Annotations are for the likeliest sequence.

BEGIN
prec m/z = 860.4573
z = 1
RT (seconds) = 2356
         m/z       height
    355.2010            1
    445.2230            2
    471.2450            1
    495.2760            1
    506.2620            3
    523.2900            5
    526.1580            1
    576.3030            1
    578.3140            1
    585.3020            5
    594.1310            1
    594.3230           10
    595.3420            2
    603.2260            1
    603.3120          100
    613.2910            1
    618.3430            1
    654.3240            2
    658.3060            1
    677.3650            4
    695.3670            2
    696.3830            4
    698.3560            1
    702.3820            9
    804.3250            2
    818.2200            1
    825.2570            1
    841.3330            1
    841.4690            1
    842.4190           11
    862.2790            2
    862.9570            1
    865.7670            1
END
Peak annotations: y5 = 506.26; y6 = 603.31; y7 = 702.38; b4 = 355.20; b6 = 523.29; b7 = 594.32; b8 = 695.37; y6-H2O = 585.30; b8-H2O = 677.37
Top candidate: ASVPPAATF (99%)
Mods: none
Formula: C40H61N9O12
Intensity explained: 76%
Backbone bonds with an ion: 6 of 8
Residues whose order the peaks leave open: A1-S2, P5-A6

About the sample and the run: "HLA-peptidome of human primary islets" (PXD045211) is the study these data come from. The sample analysed here came from Homo sapiens. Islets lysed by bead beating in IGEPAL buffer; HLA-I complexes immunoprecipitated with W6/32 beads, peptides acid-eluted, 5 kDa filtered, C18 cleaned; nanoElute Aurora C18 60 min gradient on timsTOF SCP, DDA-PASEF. Recorded for this sample: material: pancreatic islets; clinical group: non-diabetic donor; treatment: none (untreated); extract: HLA class I-bound peptides (W6/32 immunoprecipitation). No protease was added before measurement. MS used: timsTOF SCP.